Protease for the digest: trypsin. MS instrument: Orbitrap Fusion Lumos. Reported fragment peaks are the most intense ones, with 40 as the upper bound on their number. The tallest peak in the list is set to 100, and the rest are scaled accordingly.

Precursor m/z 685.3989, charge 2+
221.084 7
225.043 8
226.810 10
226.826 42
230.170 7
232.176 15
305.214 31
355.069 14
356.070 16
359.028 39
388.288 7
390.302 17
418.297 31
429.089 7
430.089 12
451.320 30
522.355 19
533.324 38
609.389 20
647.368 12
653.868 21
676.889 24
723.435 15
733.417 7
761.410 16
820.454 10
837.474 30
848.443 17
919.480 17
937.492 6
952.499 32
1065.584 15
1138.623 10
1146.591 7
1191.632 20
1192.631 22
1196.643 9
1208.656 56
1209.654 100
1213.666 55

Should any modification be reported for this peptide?
Yes. What should be reported: a TMTpro tag on the N-terminus and a TMTpro tag on K7.

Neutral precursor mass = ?
Result 1368.783 Da; calc: (m/z − 1.00728) × 2.

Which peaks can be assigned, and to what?
305.214: tag ion | 390.302: a1 | 418.297: b1 | 451.320: y1 | 522.355: y2 | 533.324: b2 | 609.389: y3 | 647.368: b3 | 676.889: prec-17^2 | 723.435: y4 | 733.417: a4 | 761.410: b4 | 820.454: y5-17 | 837.474: y5 | 848.443: b5 | 919.480: b6 | 952.499: y6

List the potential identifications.
[+304.2071]-IDNNSAK[+304.2071]
P(correct): 0.99
Lower-ranked matches: none

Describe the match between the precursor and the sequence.
From the calculated m/z, 685.4002, an error of -1.9 ppm follows.

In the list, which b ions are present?
b1, b2, b3, b4, b5 and b6.

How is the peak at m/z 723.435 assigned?
At m/z 723.435: y4, corresponding to the last 4 residues (NSAK), charge 1+.